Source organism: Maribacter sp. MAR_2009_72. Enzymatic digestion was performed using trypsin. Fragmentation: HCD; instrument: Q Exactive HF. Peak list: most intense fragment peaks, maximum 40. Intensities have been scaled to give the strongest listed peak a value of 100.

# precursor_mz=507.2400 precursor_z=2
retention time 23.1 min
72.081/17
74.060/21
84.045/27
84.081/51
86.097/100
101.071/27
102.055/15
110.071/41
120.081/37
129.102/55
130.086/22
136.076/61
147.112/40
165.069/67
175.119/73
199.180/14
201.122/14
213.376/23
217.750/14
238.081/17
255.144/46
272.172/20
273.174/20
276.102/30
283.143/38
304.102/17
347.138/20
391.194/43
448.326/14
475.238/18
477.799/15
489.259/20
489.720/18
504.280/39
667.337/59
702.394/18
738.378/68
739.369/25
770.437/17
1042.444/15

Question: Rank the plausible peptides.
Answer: M(+15.99)QAYLSER
Reliability: very strong

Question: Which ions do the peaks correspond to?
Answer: 84.045 [imm(E-H2O)], 86.097 [imm(L/I)], 101.071 [imm(Q)], 102.055 [imm(E)], 136.076 [imm(Y)], 175.119 [y1], 276.102 [b2], 347.138 [b3], 391.194 [y3], 475.238 [precursor-CH4SO 2+], 504.280 [y4], 667.337 [y5], 738.378 [y6]

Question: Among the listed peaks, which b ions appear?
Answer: b2 and b3.

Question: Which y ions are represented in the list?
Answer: y1, y3, y4, y5 and y6.

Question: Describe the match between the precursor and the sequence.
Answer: Since the calculated m/z is 507.2397, the error works out to +0.7 ppm.

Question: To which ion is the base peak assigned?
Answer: Ion imm(L/I) is the peak at m/z 86.097: the immonium ion of leucine or isoleucine.